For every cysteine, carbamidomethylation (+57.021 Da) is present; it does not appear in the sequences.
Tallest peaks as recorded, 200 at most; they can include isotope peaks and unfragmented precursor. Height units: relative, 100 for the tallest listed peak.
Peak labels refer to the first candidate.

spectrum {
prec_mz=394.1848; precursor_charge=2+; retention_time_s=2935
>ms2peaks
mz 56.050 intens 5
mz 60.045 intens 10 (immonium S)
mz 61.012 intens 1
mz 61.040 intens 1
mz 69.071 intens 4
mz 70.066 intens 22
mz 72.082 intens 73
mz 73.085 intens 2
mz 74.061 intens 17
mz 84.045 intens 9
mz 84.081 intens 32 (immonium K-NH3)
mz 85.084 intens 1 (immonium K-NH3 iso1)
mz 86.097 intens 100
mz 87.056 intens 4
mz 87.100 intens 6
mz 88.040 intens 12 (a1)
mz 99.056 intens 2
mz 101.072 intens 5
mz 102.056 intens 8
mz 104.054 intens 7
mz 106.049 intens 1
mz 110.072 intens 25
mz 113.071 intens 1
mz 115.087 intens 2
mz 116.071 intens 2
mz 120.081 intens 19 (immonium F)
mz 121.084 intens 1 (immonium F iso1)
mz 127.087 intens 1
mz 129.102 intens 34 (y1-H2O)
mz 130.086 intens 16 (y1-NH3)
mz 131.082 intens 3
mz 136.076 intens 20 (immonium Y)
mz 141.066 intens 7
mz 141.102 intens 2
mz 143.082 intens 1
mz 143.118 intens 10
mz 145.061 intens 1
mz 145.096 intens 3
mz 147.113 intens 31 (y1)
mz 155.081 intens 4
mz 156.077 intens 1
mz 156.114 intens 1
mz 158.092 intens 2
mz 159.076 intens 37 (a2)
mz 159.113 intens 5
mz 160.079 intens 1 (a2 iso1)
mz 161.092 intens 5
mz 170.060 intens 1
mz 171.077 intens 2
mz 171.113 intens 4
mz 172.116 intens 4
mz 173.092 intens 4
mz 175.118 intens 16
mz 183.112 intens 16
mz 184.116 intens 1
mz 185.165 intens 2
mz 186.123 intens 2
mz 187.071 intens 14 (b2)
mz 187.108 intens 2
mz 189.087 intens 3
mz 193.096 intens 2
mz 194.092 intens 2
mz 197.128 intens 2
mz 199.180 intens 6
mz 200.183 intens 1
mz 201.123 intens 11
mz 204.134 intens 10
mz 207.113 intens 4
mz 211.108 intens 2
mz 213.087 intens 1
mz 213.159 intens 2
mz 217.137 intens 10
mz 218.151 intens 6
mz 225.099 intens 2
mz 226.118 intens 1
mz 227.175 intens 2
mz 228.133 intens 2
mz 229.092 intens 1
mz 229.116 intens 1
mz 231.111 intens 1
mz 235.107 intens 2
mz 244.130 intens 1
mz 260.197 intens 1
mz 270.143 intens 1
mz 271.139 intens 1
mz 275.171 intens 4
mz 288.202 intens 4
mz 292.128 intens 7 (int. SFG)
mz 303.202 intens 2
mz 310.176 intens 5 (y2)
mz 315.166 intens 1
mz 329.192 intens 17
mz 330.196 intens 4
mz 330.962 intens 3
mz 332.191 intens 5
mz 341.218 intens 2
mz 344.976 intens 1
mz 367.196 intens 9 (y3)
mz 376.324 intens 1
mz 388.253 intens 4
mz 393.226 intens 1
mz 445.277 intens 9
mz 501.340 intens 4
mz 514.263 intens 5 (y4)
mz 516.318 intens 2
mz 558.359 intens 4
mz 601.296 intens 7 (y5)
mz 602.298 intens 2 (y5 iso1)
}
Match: DASFGYK (0.95)
Molecular formula: C36H50N8O12 | Theoretical neutral mass: 786.3548 Da | Mass error: +0.3 ppm | Bond coverage: 5 of 6 | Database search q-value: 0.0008 | Source protein: Ketose-bisphosphate aldolase class-II family protein (LOC100779987, K7L0V1) | Residues: 800-806 | Protein's organism: Glycine max | Measured neutral mass: 786.355 Da | Residues whose order the peaks leave open: D1-A2

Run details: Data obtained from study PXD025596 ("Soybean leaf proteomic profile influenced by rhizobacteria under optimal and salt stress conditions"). Species of origin: Glycine max. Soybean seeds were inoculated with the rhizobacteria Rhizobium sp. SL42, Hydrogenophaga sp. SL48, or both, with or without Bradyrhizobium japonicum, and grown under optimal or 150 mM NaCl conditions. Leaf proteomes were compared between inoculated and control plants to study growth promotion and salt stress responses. The protease used was trypsin. Instrument: Q Exactive HF.